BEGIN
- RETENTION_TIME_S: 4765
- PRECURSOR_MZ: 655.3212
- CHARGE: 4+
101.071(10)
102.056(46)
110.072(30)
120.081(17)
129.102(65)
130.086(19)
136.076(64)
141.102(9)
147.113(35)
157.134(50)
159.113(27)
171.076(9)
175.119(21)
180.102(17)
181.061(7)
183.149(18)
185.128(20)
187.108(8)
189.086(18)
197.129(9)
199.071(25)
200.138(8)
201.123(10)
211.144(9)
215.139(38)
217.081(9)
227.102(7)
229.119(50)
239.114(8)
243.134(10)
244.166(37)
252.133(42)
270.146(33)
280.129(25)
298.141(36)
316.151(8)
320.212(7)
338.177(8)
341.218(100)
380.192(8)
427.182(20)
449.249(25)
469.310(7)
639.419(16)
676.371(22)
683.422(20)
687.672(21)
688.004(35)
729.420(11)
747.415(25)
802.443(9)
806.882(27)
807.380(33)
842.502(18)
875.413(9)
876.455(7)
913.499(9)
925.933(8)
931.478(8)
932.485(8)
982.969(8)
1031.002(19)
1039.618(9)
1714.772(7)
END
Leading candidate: ESVELPLTHPEYYEEM(+31.99)GIKPPK (very likely)
Molecular formula: C118H180N26O39S
Theoretical neutral mass: 2617.2622 Da
Error: -2.5 ppm
Matched intensity: 69%
Protein's organism: Homo sapiens
Neutral mass: 2617.256 Da
Labelled peaks: y1 = 147.113, y2 = 244.166, y3 = 341.218, y4 = 469.310, y6 = 639.419, y6^2+ = 320.212, y7 = 802.443, y8 = 931.478, y13^2+ = 806.882, y14^2+ = 875.413, y15^2+ = 925.933, y17^2+ = 1031.002, y17^3+ = 687.672, b2 = 217.081, b3 = 316.151, y1-H2O = 129.102, y1-NH3 = 130.086, b2-H2O = 199.071, b3-H2O = 298.141, b4-H2O = 427.182, a1 = 102.056, a2 = 189.086, SV-CO internal = 159.113, LP-CO internal = 183.149, SV internal = 187.108, LT-H2O internal = 197.129, VE-CO internal = 201.123, LP internal = 211.144, LT internal = 215.139, PE internal = 227.102, VE internal = 229.119, TH internal = 239.114, EL internal = 243.134, PLTH internal = 449.249, imm H = 110.072, imm Y = 136.076, y17^3+ isotope = 688.004, y13^2+ isotope = 807.380, y8 isotope = 932.485

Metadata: Sample species: Homo sapiens. Recorded for this sample: strain: HCT116; material: cells; genotype: PSMD6-EGFP-3xFLAG knock-in (homozygous); treatment: formaldehyde cross-linking 0.2%; extract: anti-FLAG pull-down, FLAG peptide elution. The protease used was trypsin. The peptide ions were fragmented by HCD; the mass spectrometer was Q Exactive.